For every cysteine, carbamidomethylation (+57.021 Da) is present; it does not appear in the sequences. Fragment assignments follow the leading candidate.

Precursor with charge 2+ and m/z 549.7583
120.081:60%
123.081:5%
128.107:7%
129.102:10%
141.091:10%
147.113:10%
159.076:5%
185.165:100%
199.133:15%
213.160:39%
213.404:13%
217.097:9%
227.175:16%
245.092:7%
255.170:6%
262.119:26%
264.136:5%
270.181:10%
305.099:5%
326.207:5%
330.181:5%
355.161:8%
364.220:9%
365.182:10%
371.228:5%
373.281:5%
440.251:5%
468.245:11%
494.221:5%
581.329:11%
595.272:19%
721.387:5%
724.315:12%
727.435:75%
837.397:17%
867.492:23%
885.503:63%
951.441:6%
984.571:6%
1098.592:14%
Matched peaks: 147.11 -> y1 +K | 365.18 -> y2 +W[Dioxidation] | 494.22 -> y3 +E | 595.27 -> y4 +T | 724.32 -> y5 +E | 837.40 -> y6 +L | 951.44 -> y7 +N | 262.12 -> b2 +FN | 129.10 -> y1-H2O | 245.09 -> b2-NH3 | 120.08 -> imm(F)
Possible identities: {"FNLETEW[Dioxidation]K": "90%"}
Chemical formula: C50H71N11O17
Monoisotopic mass: 1097.5029 Da
Precursor mass error: -0.8 ppm
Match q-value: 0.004
Taxon: Homo sapiens
Precursor neutral mass: 1097.502 Da
Order taken from the database: none

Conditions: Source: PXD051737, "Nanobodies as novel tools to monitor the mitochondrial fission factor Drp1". Sampled organism(s): Homo sapiens. The protease used was trypsin. Acquisition was done on Q Exactive HF. The software merged each recognised isotope cluster into one peak at charge 1.